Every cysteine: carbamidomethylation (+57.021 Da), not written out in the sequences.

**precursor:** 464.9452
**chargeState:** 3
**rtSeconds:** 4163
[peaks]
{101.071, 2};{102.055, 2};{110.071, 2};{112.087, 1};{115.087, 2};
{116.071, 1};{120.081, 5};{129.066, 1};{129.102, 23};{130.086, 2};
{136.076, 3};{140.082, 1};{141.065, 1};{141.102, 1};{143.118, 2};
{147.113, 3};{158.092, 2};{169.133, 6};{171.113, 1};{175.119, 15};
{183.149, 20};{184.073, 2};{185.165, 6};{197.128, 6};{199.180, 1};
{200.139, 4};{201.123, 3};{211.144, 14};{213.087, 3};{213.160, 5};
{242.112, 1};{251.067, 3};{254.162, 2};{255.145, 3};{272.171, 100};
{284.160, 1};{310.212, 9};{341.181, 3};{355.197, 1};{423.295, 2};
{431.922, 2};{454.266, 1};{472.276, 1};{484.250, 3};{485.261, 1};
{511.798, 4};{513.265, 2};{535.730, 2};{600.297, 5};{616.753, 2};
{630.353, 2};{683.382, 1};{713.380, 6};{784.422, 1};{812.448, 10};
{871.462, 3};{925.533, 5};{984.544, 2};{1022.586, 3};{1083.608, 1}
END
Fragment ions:
175.119: y1 +R
272.171: y2 +P
484.250: y4 +PD
683.382: y6 +AK
784.422: y7 +T
871.462: y8 +S
984.544: y9 +L
1083.608: y10 +V
431.922: y12+++ +PI
197.128: b2 +VP
310.212: b3 +I
158.092: y1-NH3
254.162: y2-H2O
255.145: y2-NH3
169.133: a2
183.149: int. PI-CO
185.165: int. IV-CO
200.139: int. AK
201.123: int. LS
211.144: int. PI
213.087: int. PD
213.160: int. IV
341.181: int. KPD
423.295: int. PIVL
112.087: immonium R-NH3
Plausible peptides:
- VPIVLSTAKPDPR (99%)
Modified residues: none; Elemental formula: C63H109N17O18; Share of listed intensity explained: 67%; Bond coverage: 10 of 12; Protein: Uncharacterized protein (D9Q98_009174, A0A9D4TNZ0); Position in protein: 38-50; Organism: Chlorella vulgaris; Residues the ladder does not order: A8-K9, P10-D11

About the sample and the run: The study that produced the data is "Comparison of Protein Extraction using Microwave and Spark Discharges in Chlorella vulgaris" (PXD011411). The sample is from Chlorella vulgaris. The study compares protein extraction from the green alga Chlorella vulgaris by classical microwave treatment and by a self-developed spark discharge (plasma), and looks at protein modifications to judge which method is gentler. Proteins were recovered from the supernatant and the pellet, processed either directly after treatment or after 2 h incubation on ice. The sample: material: whole cells; treatment: spark discharge; extract: pellet; time: directly processed. Proteolysis was carried out with trypsin. The instrument was Q Exactive, and the fragmentation method was HCD.